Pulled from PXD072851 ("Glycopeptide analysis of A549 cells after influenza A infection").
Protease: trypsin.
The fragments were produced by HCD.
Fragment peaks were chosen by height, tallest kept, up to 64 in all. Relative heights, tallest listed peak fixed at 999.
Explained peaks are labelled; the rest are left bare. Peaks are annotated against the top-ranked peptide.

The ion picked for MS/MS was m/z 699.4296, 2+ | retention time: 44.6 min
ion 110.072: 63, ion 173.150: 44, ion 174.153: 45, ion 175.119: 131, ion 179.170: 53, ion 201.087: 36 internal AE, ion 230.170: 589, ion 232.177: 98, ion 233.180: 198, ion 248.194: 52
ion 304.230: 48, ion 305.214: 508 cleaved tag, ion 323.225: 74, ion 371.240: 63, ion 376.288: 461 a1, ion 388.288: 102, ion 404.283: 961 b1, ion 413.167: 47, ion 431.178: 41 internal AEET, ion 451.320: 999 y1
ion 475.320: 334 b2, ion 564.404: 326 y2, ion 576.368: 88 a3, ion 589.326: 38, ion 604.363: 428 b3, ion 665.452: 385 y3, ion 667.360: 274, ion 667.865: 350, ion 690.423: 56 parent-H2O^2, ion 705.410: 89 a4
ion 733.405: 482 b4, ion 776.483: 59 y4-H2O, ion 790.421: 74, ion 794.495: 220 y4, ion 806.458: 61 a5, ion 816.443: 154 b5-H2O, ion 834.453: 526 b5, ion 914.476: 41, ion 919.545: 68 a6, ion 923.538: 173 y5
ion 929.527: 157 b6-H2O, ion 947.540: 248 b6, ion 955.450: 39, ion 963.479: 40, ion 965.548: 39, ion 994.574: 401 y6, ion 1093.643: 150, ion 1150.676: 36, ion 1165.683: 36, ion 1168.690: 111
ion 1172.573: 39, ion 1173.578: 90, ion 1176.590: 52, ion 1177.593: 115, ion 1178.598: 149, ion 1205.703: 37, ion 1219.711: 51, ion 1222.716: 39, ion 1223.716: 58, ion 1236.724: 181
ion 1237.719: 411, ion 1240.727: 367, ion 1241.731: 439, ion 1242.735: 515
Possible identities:
1) [+304.2071]-VAEETIK[+304.2071]: 0.99
PTMs: a TMTpro tag on the N-terminus and a TMTpro tag on K7
Precursor error: +1.7 ppm
Intensity explained: 57%
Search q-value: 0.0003
Protein: M-phase phosphoprotein 8 (MPHOSPH8, Q99549)
Species: Homo sapiens
Neutral mass: 1396.845 Da
Order not fixed by the main ion series: none